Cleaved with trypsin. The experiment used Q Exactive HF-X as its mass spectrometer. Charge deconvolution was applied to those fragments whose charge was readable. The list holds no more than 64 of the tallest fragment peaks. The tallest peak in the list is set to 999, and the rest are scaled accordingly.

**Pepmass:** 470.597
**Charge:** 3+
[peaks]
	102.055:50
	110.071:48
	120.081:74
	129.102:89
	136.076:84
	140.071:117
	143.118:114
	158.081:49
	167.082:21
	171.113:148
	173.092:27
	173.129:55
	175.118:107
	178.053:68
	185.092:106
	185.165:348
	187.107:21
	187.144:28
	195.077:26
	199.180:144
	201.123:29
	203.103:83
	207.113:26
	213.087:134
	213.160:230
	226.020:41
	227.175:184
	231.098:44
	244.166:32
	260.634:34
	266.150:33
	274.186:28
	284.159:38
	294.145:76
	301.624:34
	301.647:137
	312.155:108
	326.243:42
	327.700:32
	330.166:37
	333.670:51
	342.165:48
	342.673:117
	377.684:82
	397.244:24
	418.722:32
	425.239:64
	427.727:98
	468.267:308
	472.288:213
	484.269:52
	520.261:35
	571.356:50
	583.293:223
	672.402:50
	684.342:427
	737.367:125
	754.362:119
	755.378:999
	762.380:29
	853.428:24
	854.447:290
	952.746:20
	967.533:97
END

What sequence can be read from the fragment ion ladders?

Precursor m/z = 470.597, charge = 3+, neutral mass = 1408.769 Da.

For the y series, read from the C-terminus and start from water plus a proton (19.018):
y1 175.118: +156.100 = R
y2 274.186: +99.068 = V
y4 468.267: +194.081 = a gap that could be G + H
y5 583.293: +115.026 = D
y6 684.342: +101.049 = T
y7 755.378: +71.036 = A
y8 854.447: +99.069 = V
y9 967.533: +113.086 = L/I
How far from the last y ion to MH+? 442.24 = an unresolved gap

For the b series, read from the N-terminus and start from a proton (1.007):
b2 231.098: +230.091 = a gap that could be E + T, or M + V
b3 330.166: +99.068 = V

Across the two ladders, b 330.166 to the complement of y 967.533: 113.08 = L/I

Combined: <230.091>VLLVATD<194.081>VR. These steps give only the mass of each gap. Mass does not tell L from I, so L stands for either.

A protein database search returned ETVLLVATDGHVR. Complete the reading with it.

ET accounts for the 230.091 gap (calc. 230.090).
GH accounts for the 194.081 gap (calc. 194.080).
Whole peptide: calculated 1408.767 Da, measured 1408.769.

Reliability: very high, 99%
Fragment ions:
ion	m/z
y7+	755.378
y6+	684.342
internal VL-CO	185.165
y4+	468.267
y8+	854.447
internal VL	213.160
y5+	583.293
internal LL	227.175
internal VA	171.113
internal LL-CO	199.180
b2-H2O+	213.087
y7-H2O+	737.367
y6++	342.673
internal VA-CO	143.118
b3-H2O+	312.155
y1+	175.118
y8++	427.727
y9+	967.533
a2+	203.103
b4-H2O+	425.239
internal TV-CO	173.129
y9++	484.269
y6-H2O++	333.670
a1+	102.055
H immonium	110.071
b2+	231.098
internal VLL	326.243
b3+	330.166
y8-H2O++	418.722
internal TV	201.123
y2+	274.186
internal AT	173.092